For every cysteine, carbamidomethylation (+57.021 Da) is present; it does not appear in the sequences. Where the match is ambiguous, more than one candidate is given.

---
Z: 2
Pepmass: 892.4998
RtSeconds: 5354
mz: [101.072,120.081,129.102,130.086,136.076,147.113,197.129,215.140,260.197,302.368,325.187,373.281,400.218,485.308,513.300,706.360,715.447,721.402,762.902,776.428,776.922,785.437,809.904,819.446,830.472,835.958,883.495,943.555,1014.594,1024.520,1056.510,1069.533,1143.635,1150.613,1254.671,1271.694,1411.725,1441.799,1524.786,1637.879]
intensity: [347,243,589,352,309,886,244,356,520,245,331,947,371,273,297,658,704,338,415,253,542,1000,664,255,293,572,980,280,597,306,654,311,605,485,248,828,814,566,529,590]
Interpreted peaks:
147.113: y1
260.197: y2
373.281: y3
715.447: y6
830.472: y7
943.555: y8
1014.594: y9
1143.635: y10
1271.694: y11
1441.799: y13
721.402: y13^2
785.437: y14^2
835.958: y15^2
215.140: b2
400.218: b4
513.300: b5
1411.725: b13
706.360: b13^2
1524.786: b14
762.902: b14^2
1637.879: b15
819.446: b15^2
129.102: y1-H2O
130.086: y1-NH3
1254.671: y11-NH3
776.428: y14-H2O^2
776.922: y14-NH3^2
197.129: b2-H2O
325.187: b3-H2O
485.308: a5
883.495: precursor-H2O^2
101.072: imm(Q)
Possible peptides:
- LTQGLQEALDRADLLK, probability 0.99
Precursor mass error: +0.6 ppm
From protein: Citron Rho-interacting kinase (CIT, O14578)
Protein positions: 1173-1188
Organism: Homo sapiens

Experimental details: Sample: Homo sapiens. Recorded for this sample: material: cultured breast cancer cells. Proteolysis: trypsin. The data were collected using HCD fragmentation.